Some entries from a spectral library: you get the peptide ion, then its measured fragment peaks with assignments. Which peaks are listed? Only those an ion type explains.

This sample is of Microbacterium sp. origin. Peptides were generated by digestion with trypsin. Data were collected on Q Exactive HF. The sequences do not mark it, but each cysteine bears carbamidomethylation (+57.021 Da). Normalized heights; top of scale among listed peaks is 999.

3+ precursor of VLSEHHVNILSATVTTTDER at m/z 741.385
173.128/206 [internal LS-CO]
175.119/252 [y1]
183.112/54 [internal LS-H2O]
185.165/625 [a2]
201.123/161 [internal LS]
213.160/251 [b2]
214.120/58 [internal VN]
217.080/36 [internal SE]
304.161/774 [y2]
419.187/56 [y3]
458.730/109 [b8(2+)]
491.199/43 [internal SEHH]
515.278/39 [b9(2+)]
520.238/72 [y4]
621.284/349 [y5]
703.354/72 [b6]
704.321/186 [y6-H2O]
722.331/999 [y6]
802.417/172 [b7]
821.397/444 [y7]
916.461/271 [b8]
922.444/457 [y8]
993.472/229 [y9]
1029.542/277 [b9]
1062.504/107 [y10-H2O]
1080.517/773 [y10]
1142.631/114 [b10]
1193.598/131 [y11]
Est. probability: 99%